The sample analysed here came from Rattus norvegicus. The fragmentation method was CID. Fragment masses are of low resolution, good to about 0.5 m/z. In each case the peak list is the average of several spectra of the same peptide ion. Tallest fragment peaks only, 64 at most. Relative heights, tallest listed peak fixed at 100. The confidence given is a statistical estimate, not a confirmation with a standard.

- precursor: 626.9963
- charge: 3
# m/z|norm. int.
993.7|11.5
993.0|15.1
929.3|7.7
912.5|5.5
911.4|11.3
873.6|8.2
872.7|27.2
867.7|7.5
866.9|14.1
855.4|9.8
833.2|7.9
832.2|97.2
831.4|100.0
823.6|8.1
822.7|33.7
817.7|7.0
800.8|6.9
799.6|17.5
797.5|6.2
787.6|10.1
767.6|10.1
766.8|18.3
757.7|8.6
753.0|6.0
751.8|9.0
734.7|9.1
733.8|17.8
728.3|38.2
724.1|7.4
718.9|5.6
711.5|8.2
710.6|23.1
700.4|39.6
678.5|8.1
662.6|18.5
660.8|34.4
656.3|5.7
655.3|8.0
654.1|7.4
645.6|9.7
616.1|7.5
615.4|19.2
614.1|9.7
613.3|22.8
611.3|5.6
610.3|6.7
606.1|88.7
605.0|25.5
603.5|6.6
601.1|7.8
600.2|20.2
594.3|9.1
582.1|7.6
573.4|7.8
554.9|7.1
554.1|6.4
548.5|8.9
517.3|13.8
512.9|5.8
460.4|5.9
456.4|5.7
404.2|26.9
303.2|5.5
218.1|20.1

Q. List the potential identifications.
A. AM[Oxidation]SHEIVALNSHLLEAK, 99%

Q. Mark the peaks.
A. y2 at 218.1 | y4 at 460.4 | y5 at 573.4 | y7 at 797.5 | y8 at 911.4 | y8++ at 456.4 | y9++ at 512.9 | y10++ at 548.5 | y13++ at 718.9 | y14++ at 787.6 | b8 at 855.4 | b14++ at 766.8 | b16++ at 866.9 | b5-H2O at 554.1 | b15++ or y15++ at 831.4 | y8 M+1 at 912.5

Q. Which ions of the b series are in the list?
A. b8, b14 and b16.

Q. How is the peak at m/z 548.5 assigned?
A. m/z 548.5, ion y10++, the last 10 residues (ALNSHLLEAK), charge 2+.